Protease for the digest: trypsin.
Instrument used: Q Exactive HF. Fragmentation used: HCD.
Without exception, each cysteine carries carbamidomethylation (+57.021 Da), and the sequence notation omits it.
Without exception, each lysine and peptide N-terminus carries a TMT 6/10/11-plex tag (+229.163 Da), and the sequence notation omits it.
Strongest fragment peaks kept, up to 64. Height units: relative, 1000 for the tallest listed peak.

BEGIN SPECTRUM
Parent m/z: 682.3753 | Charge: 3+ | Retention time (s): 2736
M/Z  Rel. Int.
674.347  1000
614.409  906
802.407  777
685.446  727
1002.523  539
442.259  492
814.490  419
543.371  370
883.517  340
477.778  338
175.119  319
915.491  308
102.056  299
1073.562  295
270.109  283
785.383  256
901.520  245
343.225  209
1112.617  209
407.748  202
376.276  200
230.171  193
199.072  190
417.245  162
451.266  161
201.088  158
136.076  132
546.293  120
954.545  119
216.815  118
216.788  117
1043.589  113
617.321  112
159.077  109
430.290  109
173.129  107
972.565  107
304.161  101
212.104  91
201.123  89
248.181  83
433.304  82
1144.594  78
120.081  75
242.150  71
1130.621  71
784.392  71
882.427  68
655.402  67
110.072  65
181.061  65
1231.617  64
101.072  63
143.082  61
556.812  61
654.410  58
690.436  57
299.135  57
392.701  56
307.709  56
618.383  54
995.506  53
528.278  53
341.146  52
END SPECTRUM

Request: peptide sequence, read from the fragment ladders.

With m/z 682.3753 and charge 3+, the precursor has a neutral mass of 2044.104 Da.

Reading the y ions from the C-terminus, with water plus a proton (19.018) as the start:
y1 175.119: +156.101 = R
y2 304.161: +129.042 = E
y3 417.245: +113.084 = L/I
y4 546.293: +129.048 = E
y5 617.321: +71.028 = A
y6 674.347: +57.026 = G
y7 802.407: +128.060 = Q
y8 915.491: +113.084 = L/I
y9 1002.523: +87.032 = S
y10 1073.562: +71.039 = A
y11 1144.594: +71.032 = A
y12 1231.617: +87.023 = S
How far from the last y ion to MH+? 813.49 = residues left unassigned

Stepping through the b ions from the N-terminus, beginning from a proton (1.007):
b2 430.290: +429.283 = maybe L/I + S, or T + V, after taking off the terminal +229.16; order not shown
b3 543.371: +113.081 = L/I
b4 614.409: +71.038 = A
b5 685.446: +71.037 = A
b6 814.490: +129.044 = E
b7 901.520: +87.030 = S
b8 972.565: +71.045 = A
b9 1043.589: +71.024 = A
b10 1130.621: +87.032 = S

What the steps support is <429.283>LAAESAASLQGAELER; they leave the rest open. Each L may be isoleucine.

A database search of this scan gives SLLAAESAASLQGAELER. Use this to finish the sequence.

Gap 429.283 -> [TMT6plex]-SL (429.279)
Calculated mass 2044.100 Da; observed 2044.104 Da.

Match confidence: firm, 99%
Fragment annotation: 101.072 [immonium Q], 102.056 [immonium E], 143.082 [int AA], 159.077 [int SA], 173.129 [int SL-CO], 175.119 [y1], 201.088 [int AE], 201.123 [int SL], 230.171 [intact tag], 242.150 [int LQ], 304.161 [y2], 392.701 [y7-H2O^2], 417.245 [y3], 430.290 [b2], 528.278 [y4-H2O], 543.371 [b3], 546.293 [y4], 614.409 [b4], 617.321 [y5], 674.347 [y6], 685.446 [b5], 784.392 [y7-H2O], 785.383 [y7-NH3], 802.407 [y7], 814.490 [b6], 883.517 [b7-H2O], 901.520 [b7], 915.491 [y8], 954.545 [b8-H2O], 972.565 [b8], 1002.523 [y9], 1043.589 [b9], 1073.562 [y10], 1112.617 [b10-H2O], 1130.621 [b10], 1144.594 [y11], 1231.617 [y12]